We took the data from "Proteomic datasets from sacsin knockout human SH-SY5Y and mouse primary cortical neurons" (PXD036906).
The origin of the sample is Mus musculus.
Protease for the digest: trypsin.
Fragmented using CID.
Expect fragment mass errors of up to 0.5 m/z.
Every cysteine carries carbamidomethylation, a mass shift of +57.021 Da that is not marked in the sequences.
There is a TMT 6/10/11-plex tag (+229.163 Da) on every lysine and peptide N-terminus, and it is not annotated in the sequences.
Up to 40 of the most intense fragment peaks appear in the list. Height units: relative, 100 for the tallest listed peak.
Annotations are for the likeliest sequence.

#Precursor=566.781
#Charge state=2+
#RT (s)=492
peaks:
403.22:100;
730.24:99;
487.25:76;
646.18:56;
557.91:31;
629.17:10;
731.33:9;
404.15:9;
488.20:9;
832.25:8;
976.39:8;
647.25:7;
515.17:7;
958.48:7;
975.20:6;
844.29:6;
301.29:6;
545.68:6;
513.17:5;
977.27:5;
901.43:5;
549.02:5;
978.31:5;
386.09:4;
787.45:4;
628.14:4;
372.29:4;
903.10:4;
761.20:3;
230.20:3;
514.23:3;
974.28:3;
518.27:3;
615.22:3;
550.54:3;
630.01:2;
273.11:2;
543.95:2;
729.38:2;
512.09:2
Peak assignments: y5 at 403.22; b5 at 730.24; b3 at 487.25; y7 at 646.18; prec-H2O²⁺ at 557.91; y7-NH3 at 629.17; b5 iso1 at 731.33; y5 iso1 at 404.15; b3 iso1 at 488.20; y9 at 832.25; y7 iso1 at 647.25; b9 at 958.48; b7 at 844.29; b1 at 301.29; b8 at 901.43; y5-NH3 at 386.09; b6 at 787.45; b2 at 372.29; y8 at 761.20; y6 at 518.27; b4 at 615.22; y7-NH3 iso1 at 630.01
Proposed sequence: AADQN(deam)GGGGR (confidence 0.98)
PTMs: deamidation on N5
Theoretical neutral mass: 1131.5472 Da
Intensity explained: 86%
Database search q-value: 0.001
Protein: Derlin-1 (Derl1, Q99J56)
Protein positions: 230-239
Taxon: Mus musculus
Order not shown by the fragments: none